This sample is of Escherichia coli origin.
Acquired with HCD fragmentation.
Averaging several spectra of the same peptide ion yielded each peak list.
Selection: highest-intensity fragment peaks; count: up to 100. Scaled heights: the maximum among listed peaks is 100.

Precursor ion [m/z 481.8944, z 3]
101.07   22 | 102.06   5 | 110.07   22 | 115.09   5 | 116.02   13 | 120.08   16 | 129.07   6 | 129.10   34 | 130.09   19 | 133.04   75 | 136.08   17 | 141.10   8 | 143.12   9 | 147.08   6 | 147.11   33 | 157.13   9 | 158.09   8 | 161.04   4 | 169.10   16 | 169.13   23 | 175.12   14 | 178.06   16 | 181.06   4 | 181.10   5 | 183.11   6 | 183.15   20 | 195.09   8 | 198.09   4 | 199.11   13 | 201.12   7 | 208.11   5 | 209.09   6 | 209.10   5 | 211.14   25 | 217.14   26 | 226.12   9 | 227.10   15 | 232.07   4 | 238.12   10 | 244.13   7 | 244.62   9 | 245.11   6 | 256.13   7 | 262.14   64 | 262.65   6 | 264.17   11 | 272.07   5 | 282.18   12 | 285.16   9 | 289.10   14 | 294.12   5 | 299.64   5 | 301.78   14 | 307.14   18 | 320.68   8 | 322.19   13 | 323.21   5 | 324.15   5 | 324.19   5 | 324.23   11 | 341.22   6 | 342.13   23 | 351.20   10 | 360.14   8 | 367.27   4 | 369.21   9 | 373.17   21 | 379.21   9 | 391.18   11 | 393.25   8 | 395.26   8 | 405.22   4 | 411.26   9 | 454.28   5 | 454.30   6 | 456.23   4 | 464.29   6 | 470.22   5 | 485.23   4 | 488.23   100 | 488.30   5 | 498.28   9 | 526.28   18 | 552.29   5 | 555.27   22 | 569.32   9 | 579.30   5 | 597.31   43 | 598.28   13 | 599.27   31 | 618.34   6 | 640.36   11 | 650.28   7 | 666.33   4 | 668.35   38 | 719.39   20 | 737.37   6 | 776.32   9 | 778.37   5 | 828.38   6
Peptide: LAHGFAAC(+57.02)QPEDK
Reliability: 99%
Other possibilities: none found
PTMs: carbamidomethylation on C8; Elemental formula: C62H94N18O20S; Species: Escherichia coli
Fragment annotation:
147.11 y1
262.14 y2
391.18 y3
488.23 y4
244.62 y4^2+
776.32 y6
322.19 b3
379.21 b4
526.28 b5
597.31 b6
668.35 b7
828.38 b8
129.10 y1-H2O
130.09 y1-NH3
244.13 y2-H2O
245.11 y2-NH3
373.17 y3-H2O
470.22 y4-H2O
598.28 y5-H2O
599.27 y5-NH3
299.64 y5-H2O^2+
579.30 b6-H2O
157.13 a2
498.28 a5
569.32 a6
640.36 a7
342.13 internal PED
360.14 internal AC(+57.02)Q
101.07 Imm-Q
102.06 Imm-E
110.07 Imm-H
120.08 Imm-F
133.04 Imm-C(cam)